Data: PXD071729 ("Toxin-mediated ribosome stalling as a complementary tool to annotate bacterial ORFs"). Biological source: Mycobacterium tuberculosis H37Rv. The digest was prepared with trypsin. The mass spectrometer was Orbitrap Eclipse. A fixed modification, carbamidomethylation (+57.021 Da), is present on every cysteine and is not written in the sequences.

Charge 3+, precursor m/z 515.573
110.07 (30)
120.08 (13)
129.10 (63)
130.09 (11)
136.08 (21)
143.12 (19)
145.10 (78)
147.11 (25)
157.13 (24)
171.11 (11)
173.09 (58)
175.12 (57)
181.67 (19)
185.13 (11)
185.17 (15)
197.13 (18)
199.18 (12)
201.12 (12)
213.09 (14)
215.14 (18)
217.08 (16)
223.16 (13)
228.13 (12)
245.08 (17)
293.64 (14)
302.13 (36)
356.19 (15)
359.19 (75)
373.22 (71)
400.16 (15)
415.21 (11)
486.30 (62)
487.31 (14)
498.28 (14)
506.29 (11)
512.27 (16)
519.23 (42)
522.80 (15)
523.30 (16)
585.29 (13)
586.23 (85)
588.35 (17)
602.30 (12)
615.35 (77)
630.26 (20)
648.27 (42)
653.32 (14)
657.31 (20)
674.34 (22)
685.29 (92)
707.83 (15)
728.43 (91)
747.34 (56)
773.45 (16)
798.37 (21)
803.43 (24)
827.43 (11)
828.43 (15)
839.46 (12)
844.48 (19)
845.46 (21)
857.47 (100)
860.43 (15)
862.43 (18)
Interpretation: DFHDAVIVECPDK
Probability: 99%
Cleavages seen: 8 of 12
Protein match: Uncharacterized protein Rv2913c (Rv2913c, P9WJH9)
Residues the ladder does not order: D1-H3, D4-A5, P11-D12
Annotation: 147.11 is y1 +K; 359.19 is y3 +PD; 519.23 is y4 +C; 648.27 is y5 +E; 747.34 is y6 +V; 860.43 is y7 +I; 400.16 is b3 +DFH; 586.23 is b5 +DA; 685.29 is b6 +V; 798.37 is b7 +I; 129.10 is y1-H2O; 130.09 is y1-NH3; 630.26 is y5-H2O; 110.07 is Imm-H; 120.08 is Imm-F